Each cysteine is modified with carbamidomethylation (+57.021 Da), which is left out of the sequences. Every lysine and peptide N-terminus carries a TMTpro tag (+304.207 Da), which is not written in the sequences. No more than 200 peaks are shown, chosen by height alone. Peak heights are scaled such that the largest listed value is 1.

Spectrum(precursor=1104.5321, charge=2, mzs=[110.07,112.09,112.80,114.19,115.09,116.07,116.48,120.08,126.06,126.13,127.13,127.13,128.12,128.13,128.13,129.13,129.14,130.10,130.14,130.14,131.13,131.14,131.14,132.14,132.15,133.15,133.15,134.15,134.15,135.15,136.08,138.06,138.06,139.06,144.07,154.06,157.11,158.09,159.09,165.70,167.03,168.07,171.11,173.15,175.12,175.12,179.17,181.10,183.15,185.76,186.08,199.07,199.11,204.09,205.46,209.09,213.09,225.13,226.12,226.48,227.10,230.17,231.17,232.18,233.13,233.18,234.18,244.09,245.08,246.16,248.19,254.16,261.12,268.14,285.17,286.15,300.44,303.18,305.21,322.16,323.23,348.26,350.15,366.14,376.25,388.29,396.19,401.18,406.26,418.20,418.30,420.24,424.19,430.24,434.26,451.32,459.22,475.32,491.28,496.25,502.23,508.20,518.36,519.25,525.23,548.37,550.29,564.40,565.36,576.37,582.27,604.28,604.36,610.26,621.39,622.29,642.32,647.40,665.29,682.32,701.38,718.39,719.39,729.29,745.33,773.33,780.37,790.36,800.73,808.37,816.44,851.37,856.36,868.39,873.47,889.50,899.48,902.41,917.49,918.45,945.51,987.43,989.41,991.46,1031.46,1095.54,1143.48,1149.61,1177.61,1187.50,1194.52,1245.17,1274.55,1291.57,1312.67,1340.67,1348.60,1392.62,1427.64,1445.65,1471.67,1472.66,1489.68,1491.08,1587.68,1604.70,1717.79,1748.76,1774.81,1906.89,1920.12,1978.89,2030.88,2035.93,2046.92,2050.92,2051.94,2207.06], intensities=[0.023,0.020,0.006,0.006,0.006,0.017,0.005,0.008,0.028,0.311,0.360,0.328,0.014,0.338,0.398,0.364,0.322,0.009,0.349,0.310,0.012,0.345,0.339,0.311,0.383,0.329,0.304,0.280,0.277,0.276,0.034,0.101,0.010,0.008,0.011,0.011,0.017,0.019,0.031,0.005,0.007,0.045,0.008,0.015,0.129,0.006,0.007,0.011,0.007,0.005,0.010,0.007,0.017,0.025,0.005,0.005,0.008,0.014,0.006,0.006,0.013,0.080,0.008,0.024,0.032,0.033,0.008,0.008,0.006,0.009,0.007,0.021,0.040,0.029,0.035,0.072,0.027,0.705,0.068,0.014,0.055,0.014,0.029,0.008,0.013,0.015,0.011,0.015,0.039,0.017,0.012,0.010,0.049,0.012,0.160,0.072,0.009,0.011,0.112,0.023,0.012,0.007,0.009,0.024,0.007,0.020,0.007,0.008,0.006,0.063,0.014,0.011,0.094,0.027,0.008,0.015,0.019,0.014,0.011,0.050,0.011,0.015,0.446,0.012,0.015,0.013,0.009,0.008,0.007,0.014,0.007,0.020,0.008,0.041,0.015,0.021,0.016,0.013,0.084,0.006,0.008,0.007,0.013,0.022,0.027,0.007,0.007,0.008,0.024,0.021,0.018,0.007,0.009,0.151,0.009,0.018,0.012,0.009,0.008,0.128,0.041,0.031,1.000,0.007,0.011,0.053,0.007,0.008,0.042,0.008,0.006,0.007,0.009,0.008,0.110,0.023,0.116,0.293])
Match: EGIDPTPYYWYTDQR
Posterior probability: 0.99
Modifications: only the fixed ones
Chemical formula: C96[13C]7H143N21[15N]2O31
Mass error: +0.0 ppm
Intensity explained: 84%
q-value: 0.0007
Protein's organism: Homo sapiens
Measured neutral mass: 2207.050 Da
Annotation: 112.09: R-NH3 immonium | 126.13: reporter | 127.13: reporter | 127.13: reporter | 128.12: reporter | 128.13: reporter | 128.13: reporter | 129.13: reporter | 129.14: reporter | 130.14: reporter | 130.14: reporter | 131.13: reporter | 131.14: reporter | 131.14: reporter | 132.14: reporter | 132.15: reporter | 133.15: reporter | 133.15: reporter | 134.15: reporter | 134.15: reporter | 135.15: reporter | 136.08: Y immonium | 157.11: y1-H2O | 158.09: y1-NH3 | 159.09: W immonium | 171.11: internal-GI | 175.12: y1 | 181.10: internal-PT-H2O | 199.11: internal-PT | 213.09: internal-DP | 233.13: internal-PY-CO | 244.09: internal-DQ | 261.12: internal-PY | 285.17: y2-H2O | 286.15: y2-NH3 | 303.18: y2 | 305.21: whole tag | 322.16: internal-YW-CO | 350.15: internal-YW | 401.18: y3-NH3 | 406.26: a1 | 418.20: y3 | 424.19: internal-PYY | 434.26: b1 | 459.22: internal-PTPY | 491.28: b2 | 502.23: y4-NH3 | 508.20: internal-YTDQ | 519.25: y4 | 525.23: internal-TPYY | 576.37: a3 | 604.36: b3 | 610.26: internal-PYYW | 622.29: internal-PTPYY | 665.29: y5-NH3 | 682.32: y5 | 701.38: b4-H2O | 719.39: b4 | 745.33: y11++ | 773.33: internal-PYYWY | 808.37: internal-PTPYYW | 816.44: b5 | 851.37: y6-NH3 | 868.39: y6 | 889.50: a6 | 899.48: b6-H2O | 917.49: b6 | 1031.46: y7 | 1149.61: a8 | 1177.61: b8 | 1194.52: y8 | 1274.55: y9-NH3 | 1291.57: y9 | 1312.67: a9 | 1340.67: b9 | 1392.62: y10 | 1471.67: y11-H2O | 1472.66: y11-H2O iso1 | 1489.68: y11 | 1587.68: y12-NH3 | 1604.70: y12 | 1717.79: y13 | 1774.81: y14

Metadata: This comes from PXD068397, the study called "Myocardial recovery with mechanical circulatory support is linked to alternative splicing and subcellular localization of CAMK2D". Material from Homo sapiens was analysed. Proteolytic enzyme: trypsin. Recorded on Q Exactive HF-X. The peak lists were processed by MaxQuant, which moves fragments of known charge to their 1+ m/z.